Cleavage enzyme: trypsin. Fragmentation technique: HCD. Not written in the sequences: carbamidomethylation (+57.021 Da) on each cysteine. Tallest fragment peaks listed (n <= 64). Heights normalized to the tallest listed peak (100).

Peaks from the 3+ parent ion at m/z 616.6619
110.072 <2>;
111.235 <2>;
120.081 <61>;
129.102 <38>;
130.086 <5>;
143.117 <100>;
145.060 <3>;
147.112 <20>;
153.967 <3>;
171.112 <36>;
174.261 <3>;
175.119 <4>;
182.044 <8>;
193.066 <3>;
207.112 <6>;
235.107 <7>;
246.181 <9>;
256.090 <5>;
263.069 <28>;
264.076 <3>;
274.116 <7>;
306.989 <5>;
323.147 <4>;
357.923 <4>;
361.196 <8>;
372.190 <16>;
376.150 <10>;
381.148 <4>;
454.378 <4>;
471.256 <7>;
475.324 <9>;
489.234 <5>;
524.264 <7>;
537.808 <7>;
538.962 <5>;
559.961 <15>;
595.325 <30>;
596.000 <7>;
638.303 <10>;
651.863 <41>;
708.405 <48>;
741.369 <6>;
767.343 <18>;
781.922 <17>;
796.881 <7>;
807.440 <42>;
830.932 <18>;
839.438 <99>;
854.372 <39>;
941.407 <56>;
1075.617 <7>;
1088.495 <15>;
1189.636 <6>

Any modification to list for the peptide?
Yes, namely oxidation on M4.

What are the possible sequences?
AVDM(+15.99)LLDNEDKISIKK
Match confidence: almost certain

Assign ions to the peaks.
129.102 is y1-H2O, 130.086 is y1-NH3, 143.117 is a2, 147.112 is y1, 171.112 is b2, 263.069 is internal DM(+15.99), 376.150 is internal DM(+15.99)L, 475.324 is y4, 489.234 is internal DM(+15.99)LL, 537.808 is y9^2+, 559.961 is y14^3+, 595.325 is y10^2+, 651.863 is y11^2+, 708.405 is y12^2+, 781.922 is y13^2+, 807.440 is y14-CH4SO^2+, 839.438 is y14^2+, 1189.636 is y10